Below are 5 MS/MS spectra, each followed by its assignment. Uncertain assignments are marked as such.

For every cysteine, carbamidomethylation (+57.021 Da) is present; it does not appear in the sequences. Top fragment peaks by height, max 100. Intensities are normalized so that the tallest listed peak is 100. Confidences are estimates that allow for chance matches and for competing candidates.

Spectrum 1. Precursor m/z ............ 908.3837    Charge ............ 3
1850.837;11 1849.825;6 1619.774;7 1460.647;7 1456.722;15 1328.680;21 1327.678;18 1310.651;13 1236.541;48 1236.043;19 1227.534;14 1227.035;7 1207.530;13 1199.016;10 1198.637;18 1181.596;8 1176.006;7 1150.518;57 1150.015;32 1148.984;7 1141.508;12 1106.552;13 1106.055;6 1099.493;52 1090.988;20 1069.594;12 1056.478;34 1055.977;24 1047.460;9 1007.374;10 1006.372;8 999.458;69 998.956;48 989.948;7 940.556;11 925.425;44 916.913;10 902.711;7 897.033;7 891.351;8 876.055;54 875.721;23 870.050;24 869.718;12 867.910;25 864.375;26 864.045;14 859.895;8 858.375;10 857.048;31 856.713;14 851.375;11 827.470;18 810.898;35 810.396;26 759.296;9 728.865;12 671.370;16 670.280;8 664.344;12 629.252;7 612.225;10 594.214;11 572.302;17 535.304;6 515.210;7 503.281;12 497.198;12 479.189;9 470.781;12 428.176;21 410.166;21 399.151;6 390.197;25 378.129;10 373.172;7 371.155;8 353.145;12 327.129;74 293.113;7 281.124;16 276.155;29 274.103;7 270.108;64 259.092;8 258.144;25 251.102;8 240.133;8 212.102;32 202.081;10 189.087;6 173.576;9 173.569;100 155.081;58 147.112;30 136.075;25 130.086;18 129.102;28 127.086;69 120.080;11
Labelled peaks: 147.112 is y1 +K | 276.155 is y2 +E | 390.197 is y3 +N | 503.281 is y4 +I | 670.280 is y5 +S[+79.9663] | 1199.016 is y19^2 | 155.081 is b2 +GP | 212.102 is b3 +G | 327.129 is b4 +D | 428.176 is b5 +T | 515.210 is b6 +S | 629.252 is b7 +N | 891.351 is b9 +FD | 1006.372 is b10 +D | 129.102 is y1-18 | 130.086 is y1-17 | 258.144 is y2-18 | 373.172 is y3-17 | 572.302 is y5-98 | 671.370 is y6-98 | 827.470 is y7-98 | 940.556 is y8-98 | 470.781 is y8-98^2 | 1069.594 is y9-98 | 535.304 is y9-98^2 | 1198.637 is y10-98 | 1327.678 is y11-98 | 664.344 is y11-98^2 | 1456.722 is y12-98 | 728.865 is y12-98^2 | 1619.774 is y13-98 | 810.396 is y13-98^2 | 867.910 is y14-98^2 | 1849.825 is y15-98 | 998.956 is y16-98^2 | 1055.977 is y17-98^2 | 1099.493 is y18-98^2 | 1150.015 is y19-98^2 | 1207.530 is y20-98^2 | 1236.043 is y21-98^2 | 410.166 is b5-18 | 497.198 is b6-18 | 612.225 is b7-17 | 759.296 is b8-17 | 127.086 is a2 | 875.721 is precursor-98^3 | 902.711 is precursor-17^3 | 189.087 is int TS | 202.081 is int SN | 259.092 is int EE | 270.108 is int PGD | 274.103 is int GDT | 293.113 is int YE | 371.155 is int PGDT | 378.129 is int FDD | 120.080 is imm. F | 136.075 is imm. Y | 810.898 is y13-98^2 M+1 | 876.055 is precursor-98^3 M+1 | 999.458 is y16-98^2 M+1 | 1007.374 is b10 M+1 | 1056.478 is y17-98^2 M+1 | 1150.518 is y19-98^2 M+1 | 1236.541 is y21-98^2 M+1 | 1328.680 is y11-98 M+1 | 1850.837 is y15-98 M+1
Candidates:
1. GPGDTSNFDDYEEEEIRVS[+79.9663]INEK	99%
Modifications: phosphorylation on S19
Chemical formula: C111H168N29O49P
Monoisotopic mass: 2722.1283 Da
Mass error: +0.3 ppm
Observed mass: 2722.129 Da

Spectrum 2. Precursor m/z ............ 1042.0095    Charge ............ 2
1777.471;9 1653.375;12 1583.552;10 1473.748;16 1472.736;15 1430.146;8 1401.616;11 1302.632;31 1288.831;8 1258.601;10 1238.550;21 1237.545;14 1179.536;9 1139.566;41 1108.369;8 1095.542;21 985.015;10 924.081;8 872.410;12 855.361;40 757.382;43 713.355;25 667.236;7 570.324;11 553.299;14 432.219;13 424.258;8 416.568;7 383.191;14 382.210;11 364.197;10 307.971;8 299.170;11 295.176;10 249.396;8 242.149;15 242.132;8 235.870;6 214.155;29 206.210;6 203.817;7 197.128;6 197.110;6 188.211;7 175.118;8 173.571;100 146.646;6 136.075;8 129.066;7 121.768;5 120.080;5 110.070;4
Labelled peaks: 175.118 is y1 +R | 855.361 is y7 | 1237.545 is y11 | 242.149 is b2 +QI | 570.324 is b6 | 432.219 is y4-98 | 757.382 is y7-98 | 872.410 is y8-98 | 1139.566 is y11-98 | 1302.632 is y12-98 | 1472.736 is y14-98 | 295.176 is b3-18 | 382.210 is b4-18 | 383.191 is b4-17 | 553.299 is b6-17 | 214.155 is a2 | 136.075 is imm. Y | 1238.550 is y11 M+1 | 1473.748 is y14-98 M+1
Candidates:
1. QIASLGIYPAVDPLDSTS[+79.9663]R	45%
2. QIASLGIYPAVDPLDS[+79.9663]TSR	40%
3. QIASLGIYPAVDPLDST[+79.9663]SR	15%
Observed mass: 2082.004 Da

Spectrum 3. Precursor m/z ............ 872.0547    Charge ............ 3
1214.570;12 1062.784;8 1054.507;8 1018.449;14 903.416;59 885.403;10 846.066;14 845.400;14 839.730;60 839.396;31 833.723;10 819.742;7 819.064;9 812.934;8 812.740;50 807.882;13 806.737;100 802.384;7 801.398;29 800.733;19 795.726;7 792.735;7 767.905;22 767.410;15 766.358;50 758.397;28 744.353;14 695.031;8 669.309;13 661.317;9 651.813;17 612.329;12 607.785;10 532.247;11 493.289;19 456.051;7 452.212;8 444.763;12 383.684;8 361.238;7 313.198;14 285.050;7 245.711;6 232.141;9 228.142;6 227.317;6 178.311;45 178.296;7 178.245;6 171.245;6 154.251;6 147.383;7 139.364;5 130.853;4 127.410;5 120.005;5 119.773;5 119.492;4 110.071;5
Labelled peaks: nothing assigned
Candidates: no peptide assigned
Observed mass: 2613.142 Da

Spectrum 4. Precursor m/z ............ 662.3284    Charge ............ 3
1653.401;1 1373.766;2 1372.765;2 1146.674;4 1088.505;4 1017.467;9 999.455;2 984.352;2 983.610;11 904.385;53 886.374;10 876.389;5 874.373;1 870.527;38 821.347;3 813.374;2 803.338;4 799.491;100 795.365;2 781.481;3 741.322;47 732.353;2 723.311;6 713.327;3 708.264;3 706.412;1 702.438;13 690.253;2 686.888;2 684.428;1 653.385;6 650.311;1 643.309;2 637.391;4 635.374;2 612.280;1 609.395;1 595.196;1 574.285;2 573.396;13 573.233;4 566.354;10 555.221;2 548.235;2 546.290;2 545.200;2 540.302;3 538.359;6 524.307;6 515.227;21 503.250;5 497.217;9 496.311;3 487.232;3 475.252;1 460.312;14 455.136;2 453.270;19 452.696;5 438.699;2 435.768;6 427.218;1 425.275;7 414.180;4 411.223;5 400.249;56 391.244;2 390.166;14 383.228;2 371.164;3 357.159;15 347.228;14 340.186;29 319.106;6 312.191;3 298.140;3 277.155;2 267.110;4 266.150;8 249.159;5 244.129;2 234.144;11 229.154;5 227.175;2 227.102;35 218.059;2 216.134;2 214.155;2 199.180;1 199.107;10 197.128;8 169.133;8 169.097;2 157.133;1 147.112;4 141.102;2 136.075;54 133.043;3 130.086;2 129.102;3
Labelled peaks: 147.112 is y1 +K | 234.144 is y2 +S | 347.228 is y3 +L | 460.312 is y4 +I | 573.396 is y5 +I | 702.438 is y6 +E | 799.491 is y7 +P | 400.249 is y7^2 | 870.527 is y8 +A | 435.768 is y8^2 | 983.610 is y9 +L | 1146.674 is y10 +Y | 1372.765 is y12 +PE | 686.888 is y12^2 | 455.136 is b3 +T[+79.9663]LC | 129.102 is y1-18 | 130.086 is y1-17 | 216.134 is y2-18 | 684.428 is y6-18 | 781.481 is y7-18 | 391.244 is y7-18^2 | 197.128 is b2-98 | 357.159 is b3-98 | 414.180 is b4-98 | 515.227 is b5-98 | 595.196 is b5-18 | 612.280 is b6-98 | 741.322 is b7-98 | 904.385 is b8-98 | 984.352 is b8-18 | 1017.467 is b9-98 | 1088.505 is b10-98 | 267.110 is a2 | 141.102 is int AP-28 | 169.097 is int AP | 199.107 is int TP | 199.180 is int II-28 | 218.059 is int CG | 227.102 is int PE | 227.175 is int II | 249.159 is int YL-28 | 277.155 is int YL | 298.140 is int APE | 319.106 is int CGT | 340.186 is int PEI | 390.166 is int PEY | 411.223 is int LAPE | 453.270 is int PEII | 503.250 is int PEYL | 566.354 is int PEIIL | 574.285 is int PEYLA | 653.385 is int PEIILS | 133.043 is imm. C(cam) | 136.075 is imm. Y | 1373.766 is y12 M+1
Candidates:
1. T[+79.9663]LCGTPEYLAPEIILSK	98%
Modifications: phosphorylation on T1
Chemical formula: C86H142N19O30PS
Monoisotopic mass: 1983.9628 Da
Mass error: +0.3 ppm
Observed mass: 1983.963 Da

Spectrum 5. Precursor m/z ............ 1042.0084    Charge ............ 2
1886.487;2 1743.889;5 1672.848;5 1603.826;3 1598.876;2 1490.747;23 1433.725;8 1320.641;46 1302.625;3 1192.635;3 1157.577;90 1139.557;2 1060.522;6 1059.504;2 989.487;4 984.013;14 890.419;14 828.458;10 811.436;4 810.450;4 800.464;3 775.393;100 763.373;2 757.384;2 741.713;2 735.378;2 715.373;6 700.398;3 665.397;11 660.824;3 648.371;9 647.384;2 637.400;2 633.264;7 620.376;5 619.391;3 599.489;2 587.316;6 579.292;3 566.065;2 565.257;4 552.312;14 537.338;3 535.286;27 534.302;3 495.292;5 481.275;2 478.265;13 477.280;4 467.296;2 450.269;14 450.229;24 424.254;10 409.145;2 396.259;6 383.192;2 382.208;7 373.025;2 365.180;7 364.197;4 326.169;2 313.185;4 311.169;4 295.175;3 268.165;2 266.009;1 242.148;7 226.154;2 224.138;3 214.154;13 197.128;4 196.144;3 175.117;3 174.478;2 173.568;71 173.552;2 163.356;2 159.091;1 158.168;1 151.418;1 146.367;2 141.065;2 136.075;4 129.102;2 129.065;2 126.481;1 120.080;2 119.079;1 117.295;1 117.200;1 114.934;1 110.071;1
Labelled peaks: 175.117 is y1 +R | 450.229 is y4 +STS | 565.257 is y5 +D | 775.393 is y7 +PL | 890.419 is y8 +D | 989.487 is y9 +V | 1060.522 is y10 +A | 1157.577 is y11 +P | 579.292 is y11^2 | 1320.641 is y12 +Y | 660.824 is y12^2 | 1433.725 is y13 +I | 1490.747 is y14 +G | 1603.826 is y15 +L | 242.148 is b2 +QI | 313.185 is b3 +A | 763.373 is b7 | 757.384 is y7-18 | 1139.557 is y11-18 | 1302.625 is y12-18 | 1672.848 is y16-98 | 1743.889 is y17-98 | 224.138 is b2-18 | 295.175 is b3-18 | 382.208 is b4-98 | 495.292 is b5-98 | 552.312 is b6-98 | 633.264 is b6-17 | 665.397 is b7-98 | 828.458 is b8-98 | 214.154 is a2 | 735.378 is a7 | 268.165 is int PAV | 326.169 is int DPL | 383.192 is int PAVD | 409.145 is int AS[+79.9663]LG | 136.075 is imm. Y
Candidates:
1. QIAS[+79.9663]LGIYPAVDPLDSTSR	99%
Modifications: phosphorylation on S4
Chemical formula: C88H144N23O33P
Monoisotopic mass: 2082.0035 Da
Mass error: -0.6 ppm
Observed mass: 2082.002 Da

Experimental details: Species in the dataset: Escherichia coli and Homo sapiens. This study characterises a Cushing's syndrome driver mutation in the PKA catalytic subunit (PKAc W196G). These runs measure autophosphorylation of wild-type and W196G PKAc proteins purified from E. coli, comparing tryptic digests of the two forms by quantitative mass spectrometry.